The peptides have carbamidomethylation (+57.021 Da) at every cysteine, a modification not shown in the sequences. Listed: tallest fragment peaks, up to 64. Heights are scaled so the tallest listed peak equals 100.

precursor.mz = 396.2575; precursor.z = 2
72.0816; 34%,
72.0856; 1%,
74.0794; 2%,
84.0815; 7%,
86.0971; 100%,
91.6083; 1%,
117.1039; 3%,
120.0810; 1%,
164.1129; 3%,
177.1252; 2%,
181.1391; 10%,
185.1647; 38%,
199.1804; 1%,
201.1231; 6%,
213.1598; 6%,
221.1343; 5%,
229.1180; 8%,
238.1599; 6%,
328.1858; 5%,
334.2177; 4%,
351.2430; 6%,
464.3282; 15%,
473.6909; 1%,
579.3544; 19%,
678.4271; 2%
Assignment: LVIDGLR(+6)
Reliability: moderate, 75%
Close rivals: LVDIGLR(+6) (very low, 20%)
The order of two neighbouring residues is in doubt.
Precursor neutral mass: 790.500 Da
Annotated peaks (first sequence): 181.1391: y1, 351.2430: y3, 579.3544: y5, 678.4271: y6, 213.1598: b2, 164.1129: y1-17, 334.2177: y3-17, 185.1647: a2, 201.1231: ID-28 internal, 229.1180: ID internal, 328.1858: VID internal, 72.0816: imm. V, 86.0971: imm. L/I

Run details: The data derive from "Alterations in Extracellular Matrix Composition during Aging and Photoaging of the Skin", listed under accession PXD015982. The sample under study is from Homo sapiens. Sample conditions: material: skin, hip; extract: cellular fraction (NaCl/CHAPS). enzyme=trypsin. Note that the instrument was LTQ Orbitrap Velos.